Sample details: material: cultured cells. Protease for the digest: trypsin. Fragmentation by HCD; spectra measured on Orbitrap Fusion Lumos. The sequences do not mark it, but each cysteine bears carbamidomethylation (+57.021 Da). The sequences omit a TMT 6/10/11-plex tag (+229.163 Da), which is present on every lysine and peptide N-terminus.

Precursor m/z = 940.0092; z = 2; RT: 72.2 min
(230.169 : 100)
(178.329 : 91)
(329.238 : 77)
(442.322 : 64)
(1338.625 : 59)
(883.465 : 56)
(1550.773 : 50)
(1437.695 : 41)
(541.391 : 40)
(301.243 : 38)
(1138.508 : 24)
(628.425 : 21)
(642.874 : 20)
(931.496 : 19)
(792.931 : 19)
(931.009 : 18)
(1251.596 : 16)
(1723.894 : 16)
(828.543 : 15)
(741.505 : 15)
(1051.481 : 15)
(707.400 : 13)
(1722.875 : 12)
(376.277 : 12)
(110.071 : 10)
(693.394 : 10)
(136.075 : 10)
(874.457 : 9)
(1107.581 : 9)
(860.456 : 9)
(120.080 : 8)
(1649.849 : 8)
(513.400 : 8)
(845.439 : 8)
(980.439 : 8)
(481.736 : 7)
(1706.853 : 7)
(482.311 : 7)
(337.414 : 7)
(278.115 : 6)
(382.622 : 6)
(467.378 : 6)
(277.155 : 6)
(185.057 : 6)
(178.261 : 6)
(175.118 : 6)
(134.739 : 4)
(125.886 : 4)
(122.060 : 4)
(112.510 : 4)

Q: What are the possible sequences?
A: {"VLVSLSAGGRDEGNYL": 0.99}

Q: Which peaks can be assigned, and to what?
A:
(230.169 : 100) cleaved tag
(178.329 : 91) unknown
(329.238 : 77) b1
(442.322 : 64) b2
(1338.625 : 59) y13
(883.465 : 56) unknown
(1550.773 : 50) y15
(1437.695 : 41) y14
(541.391 : 40) b3
(301.243 : 38) a1
(1138.508 : 24) y11
(628.425 : 21) b4
(642.874 : 20) b11^2+
(931.496 : 19) precursor-NH3^2+
(792.931 : 19) b14^2+
(931.009 : 18) precursor-H2O^2+
(1251.596 : 16) y12
(1723.894 : 16) unknown
(828.543 : 15) b6
(741.505 : 15) b5
(1051.481 : 15) y10
(707.400 : 13) b12^2+
(1722.875 : 12) unknown
(376.277 : 12) unknown
(110.071 : 10) unknown
(693.394 : 10) unknown
(136.075 : 10) imm. Y
(874.457 : 9) b15^2+
(1107.581 : 9) unknown
(860.456 : 9) unknown
(120.080 : 8) unknown
(1649.849 : 8) unknown
(513.400 : 8) a3
(845.439 : 8) unknown
(980.439 : 8) y9
(481.736 : 7) unknown
(1706.853 : 7) unknown
(482.311 : 7) unknown
(337.414 : 7) unknown
(278.115 : 6) internal NY
(382.622 : 6) unknown
(467.378 : 6) unknown
(277.155 : 6) y2-H2O
(185.057 : 6) unknown
(178.261 : 6) unknown
(175.118 : 6) unknown
(134.739 : 4) unknown
(125.886 : 4) unknown
(122.060 : 4) unknown
(112.510 : 4) unknown

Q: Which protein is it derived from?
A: Annexin A4 (ANXA4, P09525), residues 151 to 166.

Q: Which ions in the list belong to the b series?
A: b1, b2, b3, b4, b5, b6, b11, b12, b14 and b15.

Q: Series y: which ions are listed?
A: y9, y10, y11, y12, y13, y14 and y15.

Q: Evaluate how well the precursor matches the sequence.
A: Calculated m/z: 940.0098; error: -0.6 ppm.